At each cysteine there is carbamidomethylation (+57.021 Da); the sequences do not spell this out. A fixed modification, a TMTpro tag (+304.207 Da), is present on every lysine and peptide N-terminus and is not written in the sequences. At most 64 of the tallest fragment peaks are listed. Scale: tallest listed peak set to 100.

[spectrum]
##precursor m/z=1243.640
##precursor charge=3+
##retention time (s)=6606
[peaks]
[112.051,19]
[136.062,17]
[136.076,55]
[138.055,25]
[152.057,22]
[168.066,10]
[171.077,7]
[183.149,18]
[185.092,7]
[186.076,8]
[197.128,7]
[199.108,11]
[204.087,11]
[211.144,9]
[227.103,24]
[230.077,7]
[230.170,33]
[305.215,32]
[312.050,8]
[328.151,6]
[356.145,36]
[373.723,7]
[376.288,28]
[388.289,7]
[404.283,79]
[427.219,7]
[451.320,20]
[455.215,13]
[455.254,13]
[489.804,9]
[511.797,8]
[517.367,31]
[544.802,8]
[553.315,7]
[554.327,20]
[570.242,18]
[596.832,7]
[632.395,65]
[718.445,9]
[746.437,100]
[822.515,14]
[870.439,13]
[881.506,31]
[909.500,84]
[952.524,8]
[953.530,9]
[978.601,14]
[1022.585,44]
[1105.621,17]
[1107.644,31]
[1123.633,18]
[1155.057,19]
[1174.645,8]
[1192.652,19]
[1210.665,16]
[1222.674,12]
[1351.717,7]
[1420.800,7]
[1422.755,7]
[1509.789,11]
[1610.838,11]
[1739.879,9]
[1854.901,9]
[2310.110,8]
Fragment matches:
y1+: 451.320
y4+: 822.515
y6+: 978.601
y6++: 489.804
y7+: 1107.644
y7++: 554.327
y8+: 1222.674
y9+: 1351.717
y10+: 1422.755
y11+: 1509.789
y12+: 1610.838
y13+: 1739.879
y13++: 870.439
y14+: 1854.901
y18++: 1155.057
b1+: 404.283
b2+: 517.367
b3+: 632.395
b4+: 746.437
b5+: 909.500
b6+: 1022.585
b7+: 1123.633
b8+: 1210.665
b10+: 1420.800
b7-H2O+: 1105.621
b8-H2O+: 1192.652
a1+: 376.288
a4+: 718.445
a5+: 881.506
int PL-CO: 183.149
int SP: 185.092
int PE-CO: 199.108
int PL: 211.144
int PE: 227.103
int DN: 230.077
int PEE: 356.145
int PEEV: 455.215
int PEEVD: 570.242
Y immonium: 136.076
whole tag: 305.215
Interpretation: VLDNYLTSPLPEEVDETSAEDEGVSQRK, probability 99%
Modified residues: only the fixed ones
Chemical formula: C148[13C]14H260N36[15N]4O59
Bonds covered: 20 of 27
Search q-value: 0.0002
Protein match: Chloride intracellular channel protein 1 (CLIC1, O00299)
Organism: Homo sapiens

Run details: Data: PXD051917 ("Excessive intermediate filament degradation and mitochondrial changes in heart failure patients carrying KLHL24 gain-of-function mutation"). Species sampled: Homo sapiens. Digested with trypsin. The fragmentation method was HCD, and the measurements were made on Orbitrap Exploris 480.